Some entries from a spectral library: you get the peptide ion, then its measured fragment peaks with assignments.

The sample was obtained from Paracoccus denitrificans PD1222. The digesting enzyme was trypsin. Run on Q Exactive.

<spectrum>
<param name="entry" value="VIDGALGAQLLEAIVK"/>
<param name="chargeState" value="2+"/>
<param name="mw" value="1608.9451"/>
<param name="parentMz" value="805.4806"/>
<moz>147.11 171.11 173.06 185.17 211.18 213.16 229.12 239.18 242.15 244.09 246.18 257.12 286.14 328.19 329.18 343.16 357.18 370.21 385.21 428.25 430.31 456.25 483.29 499.30 559.35 627.34 672.43 683.37 706.39 756.88 777.42 785.51 796.46 913.57 984.61 1026.54 1041.63 1154.72 1282.78 1397.80</moz>
<RelativeIntensity>11 11 9 100 7 35 10 12 12 55 17 7 10 11 9 42 42 10 8 15 18 33 7 11 15 13 16 17 8 16 8 12 17 11 15 8 78 34 11 29</RelativeIntensity>
<ion>"y1" "internal-LG" "internal-DG" "a2" "" "b2" "internal-ID" "" "internal-QL" "internal-DGA" "y2" "internal-GAQ" "internal-IDG" "b3" "" "" "internal-IDGA" "internal-LGAQ" "b4" "a5" "y4" "b5" "" "" "y5" "" "y6" "" "" "" "" "y7" "" "y8" "y9" "" "y10" "y11" "y13" "y14"</ion>
</spectrum>
Posterior probability: 99%

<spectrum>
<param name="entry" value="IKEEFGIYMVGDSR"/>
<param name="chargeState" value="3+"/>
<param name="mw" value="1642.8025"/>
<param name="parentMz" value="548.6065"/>
<moz>120.08 129.10 136.08 162.09 175.12 183.11 185.06 201.09 203.12 207.11 211.11 214.09 219.11 228.13 235.11 251.10 262.15 267.12 277.12 279.10 288.20 291.13 295.11 319.13 331.09 350.13 434.20 528.31 530.33 533.27 664.31 698.42 704.37 740.47 799.47 803.48 817.44 827.37 869.51 980.50</moz>
<RelativeIntensity>22 20 90 9 21 7 28 13 8 14 7 16 8 23 25 10 100 10 11 11 12 17 8 7 13 8 54 9 9 54 31 7 11 39 11 16 21 13 8 10</RelativeIntensity>
<ion>"immonium F" "" "immonium Y" "" "y1" "" "" "" "" "" "" "" "" "" "" "" "y2" "internal-YM-CO" "internal-EF" "" "" "" "internal-YM" "" "" "" "y4" "" "" "y5" "y6" "" "b6" "" "" "" "b7" "y7" "" "b8"</ion>
</spectrum>
Posterior probability: 99%

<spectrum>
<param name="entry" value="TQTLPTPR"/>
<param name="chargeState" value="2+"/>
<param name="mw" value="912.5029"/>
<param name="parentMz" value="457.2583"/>
<moz>66.66 70.07 72.08 74.06 84.05 84.08 86.10 101.07 102.06 115.09 119.08 129.10 136.08 143.08 147.11 175.12 195.08 202.12 212.10 213.09 215.14 226.12 230.11 235.64 255.15 272.17 313.15 331.16 397.73 398.24 418.22 426.24 452.26 453.25 470.27 484.29 583.36 640.38 654.39 684.40</moz>
<RelativeIntensity>15 17 23 77 16 5 33 10 7 6 77 9 7 6 7 19 28 8 10 10 6 11 79 9 15 9 28 21 7 8 5 12 10 5 100 6 35 7 6 94</RelativeIntensity>
<ion>"" "immonium P" "" "a1" "immonium Q-NH3" "" "immonium L/I" "immonium Q" "" "" "" "" "" "" "" "y1" "" "a2" "b2-H2O" "b2-NH3" "internal-TL" "" "b2" "y4++" "y2-NH3" "y2" "b3-H2O" "b3" "y7-H2O++" "" "" "" "y4-H2O" "y4-NH3" "y4" "" "y5" "" "" "y6"</ion>
</spectrum>
Posterior probability: 99%